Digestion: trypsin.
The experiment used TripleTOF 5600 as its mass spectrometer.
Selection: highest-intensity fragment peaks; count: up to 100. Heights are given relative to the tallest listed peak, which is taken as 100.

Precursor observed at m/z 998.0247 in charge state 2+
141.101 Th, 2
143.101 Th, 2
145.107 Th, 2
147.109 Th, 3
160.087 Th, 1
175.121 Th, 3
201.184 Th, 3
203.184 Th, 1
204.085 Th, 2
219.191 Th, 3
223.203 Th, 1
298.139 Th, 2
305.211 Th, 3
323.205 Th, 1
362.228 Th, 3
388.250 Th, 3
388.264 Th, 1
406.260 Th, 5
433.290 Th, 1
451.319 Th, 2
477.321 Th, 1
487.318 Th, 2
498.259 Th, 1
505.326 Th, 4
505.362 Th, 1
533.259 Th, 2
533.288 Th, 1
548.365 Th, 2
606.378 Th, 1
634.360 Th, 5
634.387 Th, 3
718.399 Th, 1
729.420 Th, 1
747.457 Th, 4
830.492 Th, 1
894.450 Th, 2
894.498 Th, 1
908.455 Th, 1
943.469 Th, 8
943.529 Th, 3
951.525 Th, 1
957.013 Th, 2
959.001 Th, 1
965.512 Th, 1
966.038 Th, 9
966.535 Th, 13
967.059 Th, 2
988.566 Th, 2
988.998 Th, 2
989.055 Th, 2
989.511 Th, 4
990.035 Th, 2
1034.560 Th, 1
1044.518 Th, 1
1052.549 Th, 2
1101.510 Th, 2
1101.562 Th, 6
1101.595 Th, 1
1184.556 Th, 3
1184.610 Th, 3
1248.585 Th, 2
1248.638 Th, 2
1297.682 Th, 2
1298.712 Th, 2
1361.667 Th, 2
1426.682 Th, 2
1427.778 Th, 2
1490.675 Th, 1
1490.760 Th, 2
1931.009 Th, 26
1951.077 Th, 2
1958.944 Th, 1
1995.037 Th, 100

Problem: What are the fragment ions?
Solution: y1 = 175.121, cleaved tag = 305.211, b1 = 406.260, b2-H2O = 487.318, b2 = 505.326, y5 = 533.259, a3 = 606.378, b3 = 634.360, b4 = 747.457, b5-CH4SO = 830.492, b5 = 894.498, y9 = 943.469, b6 = 951.525, parent-H2O++ = 988.998, parent-NH3++ = 989.511, b7-H2O = 1034.560, y10 = 1044.518, b7 = 1052.549, y11 = 1101.562, y12 = 1248.585, y13 = 1361.667, parent = 1995.037

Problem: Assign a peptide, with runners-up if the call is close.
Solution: [iTRAQ8plex]-TVELM[Oxidation]GTPEAISAAER
Confidence: confident, 99%

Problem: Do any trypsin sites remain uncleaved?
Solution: No missed cleavages.

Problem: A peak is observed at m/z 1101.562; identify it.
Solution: Identity of m/z 1101.562: y11 - the last 11 residues (GTPEAISAAER), charge 1+.